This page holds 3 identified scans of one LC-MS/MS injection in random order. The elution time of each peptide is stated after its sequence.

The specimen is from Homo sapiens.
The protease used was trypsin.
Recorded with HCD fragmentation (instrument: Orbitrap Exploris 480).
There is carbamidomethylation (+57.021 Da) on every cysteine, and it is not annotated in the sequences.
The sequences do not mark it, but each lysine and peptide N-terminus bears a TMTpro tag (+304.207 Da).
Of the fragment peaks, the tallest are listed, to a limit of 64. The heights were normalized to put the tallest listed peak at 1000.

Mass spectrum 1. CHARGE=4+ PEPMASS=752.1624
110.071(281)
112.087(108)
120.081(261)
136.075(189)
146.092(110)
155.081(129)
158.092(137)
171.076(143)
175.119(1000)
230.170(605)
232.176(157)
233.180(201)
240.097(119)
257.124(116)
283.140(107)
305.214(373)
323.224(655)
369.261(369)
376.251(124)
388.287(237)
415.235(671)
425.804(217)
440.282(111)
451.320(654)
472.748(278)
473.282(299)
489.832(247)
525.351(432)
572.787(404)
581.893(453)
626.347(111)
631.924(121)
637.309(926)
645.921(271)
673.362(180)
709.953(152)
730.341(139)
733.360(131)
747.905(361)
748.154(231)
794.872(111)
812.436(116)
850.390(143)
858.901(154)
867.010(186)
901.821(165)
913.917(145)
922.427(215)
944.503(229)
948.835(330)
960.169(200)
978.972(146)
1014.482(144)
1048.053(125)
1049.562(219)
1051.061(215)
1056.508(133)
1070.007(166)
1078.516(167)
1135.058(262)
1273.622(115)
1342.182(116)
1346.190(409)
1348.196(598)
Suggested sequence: KIQALQQQADEAEDRAQ[+0.9840]GLQR (0.90); alternatively KIQALQQQADEAEDRAQGLQ[+0.9840]R (0.10)
The peaks do not settle the modification site.
Fragment annotation (best match): 112.09 (imm(R-NH3)) | 158.09 (y(1)-NH3) | 175.12 (y(1)) | 257.12 (internal QQ) | 305.21 (intact tag) | 369.26 (b(1) 2+) | 415.24 (y(7) 2+) | 425.80 (b(2) 2+) | 472.75 (y(8) 2+) | 473.28 (y(4)) | 489.83 (b(3) 2+) | 525.35 (b(4) 2+) | 572.79 (y(10) 2+) | 581.89 (b(5) 2+) | 637.31 (y(11) 2+) | 645.92 (b(6) 2+) | 673.36 (y(6)) | 709.95 (b(7) 2+) | 730.34 (y(13) 2+) | 747.91 (precursor-NH3 4+) | 748.15 (precursor-NH3 4+ isotope) | 812.44 (y(7)-NH3) | 867.01 (b(10) 2+) | 901.82 (b(19) 3+) | 913.92 (y(16)-NH3 2+) | 922.43 (y(16) 2+) | 978.97 (y(17) 2+) | 1014.48 (y(18) 2+) | 1056.51 (y(9)-NH3) | 1070.01 (y(19)-NH3 2+) | 1078.52 (y(19) 2+) | 1135.06 (y(20) 2+) | 1273.62 (y(11))
RT: 70.5 min

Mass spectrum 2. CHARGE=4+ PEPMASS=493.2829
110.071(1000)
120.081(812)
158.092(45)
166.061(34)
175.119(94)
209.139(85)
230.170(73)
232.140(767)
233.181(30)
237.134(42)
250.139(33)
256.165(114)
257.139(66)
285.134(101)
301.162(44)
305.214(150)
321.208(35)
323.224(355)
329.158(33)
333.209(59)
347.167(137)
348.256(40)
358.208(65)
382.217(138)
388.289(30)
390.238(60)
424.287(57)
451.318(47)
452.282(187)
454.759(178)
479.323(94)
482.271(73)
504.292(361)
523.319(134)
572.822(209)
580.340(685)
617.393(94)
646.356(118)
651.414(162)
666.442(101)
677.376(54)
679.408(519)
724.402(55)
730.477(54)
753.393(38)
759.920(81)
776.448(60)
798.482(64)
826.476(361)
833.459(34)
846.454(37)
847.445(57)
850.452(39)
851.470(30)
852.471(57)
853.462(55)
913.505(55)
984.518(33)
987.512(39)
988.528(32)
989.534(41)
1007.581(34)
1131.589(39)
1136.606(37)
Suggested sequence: FAGVFHVEKN[+0.9840]GR (0.99)
Fragment annotation: 110.07 (imm(H)) | 120.08 (imm(F)) | 158.09 (y(1)-NH3) | 175.12 (y(1)) | 209.14 (internal HV-CO) | 232.14 (y(2)) | 237.13 (internal HV) | 257.14 (internal FH-CO) | 285.13 (internal FH) | 305.21 (intact tag) | 329.16 (y(3)-H2O) | 347.17 (y(3)) | 382.22 (y(7) 3+) | 390.24 (y(4) 2+) | 424.29 (a(1)) | 452.28 (b(1)) | 454.76 (y(5) 2+) | 482.27 (b(6) 2+) | 504.29 (y(6) 2+) | 523.32 (b(2)) | 572.82 (y(7) 2+) | 580.34 (b(3)) | 646.36 (y(8) 2+) | 651.41 (a(4)) | 677.38 (internal EKN[+0.9840]) | 679.41 (b(4)) | 724.40 (y(10) 2+) | 759.92 (y(11) 2+) | 776.45 (internal VEKN[+0.9840]) | 798.48 (a(5)) | 826.48 (b(5)) | 1007.58 (y(6))
RT: 65.2 min

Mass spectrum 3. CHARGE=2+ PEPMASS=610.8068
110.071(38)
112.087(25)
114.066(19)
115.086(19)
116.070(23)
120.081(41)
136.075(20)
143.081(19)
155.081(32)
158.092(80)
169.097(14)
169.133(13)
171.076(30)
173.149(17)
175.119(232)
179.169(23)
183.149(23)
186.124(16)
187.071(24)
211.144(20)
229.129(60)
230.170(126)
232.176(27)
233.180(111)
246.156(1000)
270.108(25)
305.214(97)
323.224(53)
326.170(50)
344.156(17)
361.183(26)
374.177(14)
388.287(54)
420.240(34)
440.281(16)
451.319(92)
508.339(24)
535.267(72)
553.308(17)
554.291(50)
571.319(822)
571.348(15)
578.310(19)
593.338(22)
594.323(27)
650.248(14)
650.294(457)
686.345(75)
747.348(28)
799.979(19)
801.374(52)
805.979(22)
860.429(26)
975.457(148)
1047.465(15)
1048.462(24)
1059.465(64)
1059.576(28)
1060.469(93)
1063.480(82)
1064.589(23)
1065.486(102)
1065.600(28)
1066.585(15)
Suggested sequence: DDDPLN[+0.9840]AR (0.99)
Fragment annotation: 112.09 (imm(R-NH3)) | 158.09 (y(1)-NH3) | 175.12 (y(1)) | 183.15 (internal PL-CO) | 187.07 (internal N[+0.9840]A) | 211.14 (internal PL) | 229.13 (y(2)-NH3) | 246.16 (y(2)) | 305.21 (intact tag) | 326.17 (internal DPL) | 344.16 (y(3)-NH3) | 361.18 (y(3)) | 420.24 (b(1)) | 535.27 (b(2)) | 554.29 (y(5)-NH3) | 571.32 (y(5)) | 650.29 (b(3)) | 686.35 (y(6)) | 747.35 (b(4)) | 801.37 (y(7)) | 860.43 (b(5)) | 975.46 (b(6))
RT: 44.4 min